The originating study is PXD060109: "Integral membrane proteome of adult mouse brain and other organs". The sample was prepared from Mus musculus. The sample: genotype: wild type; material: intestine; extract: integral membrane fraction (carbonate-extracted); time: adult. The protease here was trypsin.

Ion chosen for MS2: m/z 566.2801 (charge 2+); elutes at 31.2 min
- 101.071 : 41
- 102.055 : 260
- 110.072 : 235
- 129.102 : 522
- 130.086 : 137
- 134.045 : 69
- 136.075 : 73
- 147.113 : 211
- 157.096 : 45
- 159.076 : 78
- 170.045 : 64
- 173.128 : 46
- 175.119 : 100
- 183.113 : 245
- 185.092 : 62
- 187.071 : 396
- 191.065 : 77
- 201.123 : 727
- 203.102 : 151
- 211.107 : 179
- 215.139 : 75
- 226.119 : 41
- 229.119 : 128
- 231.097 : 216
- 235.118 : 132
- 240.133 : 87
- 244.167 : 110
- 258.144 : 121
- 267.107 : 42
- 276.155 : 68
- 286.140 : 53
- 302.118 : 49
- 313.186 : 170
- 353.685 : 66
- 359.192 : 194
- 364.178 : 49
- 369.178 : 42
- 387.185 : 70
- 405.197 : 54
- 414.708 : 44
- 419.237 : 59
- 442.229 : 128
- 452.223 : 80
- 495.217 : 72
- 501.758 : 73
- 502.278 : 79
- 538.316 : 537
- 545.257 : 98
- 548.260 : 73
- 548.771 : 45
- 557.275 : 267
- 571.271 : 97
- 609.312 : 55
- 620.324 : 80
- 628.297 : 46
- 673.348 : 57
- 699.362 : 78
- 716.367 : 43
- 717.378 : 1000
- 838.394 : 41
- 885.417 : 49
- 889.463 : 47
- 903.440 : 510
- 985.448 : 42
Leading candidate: EVGEPSKEEK
Confidence: 99%
Elemental formula: C47H78N12O20 | From protein: Translocation protein SEC62 (Sec62, Q8BU14) | Measured neutral mass: 1130.546 Da
Assignments:
102.055	a1
129.102	y1-H2O
130.086	y1-NH3
147.113	y1
157.096	internal-VG
159.076	internal-GE-CO
185.092	internal-PS
187.071	internal-GE
201.123	a2
211.107	b2-H2O
229.119	b2
258.144	a3
276.155	y2
286.140	b3
313.186	internal-PSK
359.192	y6^2
387.185	y3-H2O
405.197	y3
414.708	y7-H2O^2
442.229	internal-EPSK
452.223	y8^2
501.758	y9^2
557.275	p-H2O^2
571.271	internal-PSKEE
620.324	y5
699.362	y6-H2O
717.378	y6
838.394	b8-H2O
903.440	y8
985.448	b9